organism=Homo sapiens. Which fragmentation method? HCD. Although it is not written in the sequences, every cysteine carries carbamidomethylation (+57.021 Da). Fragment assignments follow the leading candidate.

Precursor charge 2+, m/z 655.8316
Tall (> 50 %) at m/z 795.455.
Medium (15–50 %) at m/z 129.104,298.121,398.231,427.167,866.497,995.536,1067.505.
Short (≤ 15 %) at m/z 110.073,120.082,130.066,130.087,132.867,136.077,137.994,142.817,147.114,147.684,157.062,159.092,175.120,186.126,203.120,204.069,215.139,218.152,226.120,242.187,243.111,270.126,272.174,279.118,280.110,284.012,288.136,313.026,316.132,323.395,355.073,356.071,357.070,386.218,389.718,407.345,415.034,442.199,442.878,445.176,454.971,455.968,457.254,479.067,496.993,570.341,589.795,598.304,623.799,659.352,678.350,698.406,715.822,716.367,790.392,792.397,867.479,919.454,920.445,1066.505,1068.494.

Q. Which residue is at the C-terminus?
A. That is arginine (R).

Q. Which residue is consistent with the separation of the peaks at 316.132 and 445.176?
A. The residue matching the gap of 129.044 is glutamate (E), residue mass 129.043.

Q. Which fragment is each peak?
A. 175.120 [y1+ +R], 272.174 [y2+ +P], 386.218 [y3+ +N], 457.254 [y4+ +A], 570.341 [y5+ +I], 698.406 [y6+ +Q], 795.455 [y7+ +P], 398.231 [y7++], 866.497 [y8+ +A], 995.536 [y9+ +E], 316.132 [b2+ +EW], 445.176 [b3+ +E], 389.718 [y7-NH3++], 298.121 [b2-H2O+], 427.167 [b3-H2O+], 288.136 [a2+], 226.120 [internal-PQ], 159.092 [immonium W]

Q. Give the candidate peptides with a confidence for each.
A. EWEAPQIANPR
Confidence in the match: 99%
Alternatives: nothing close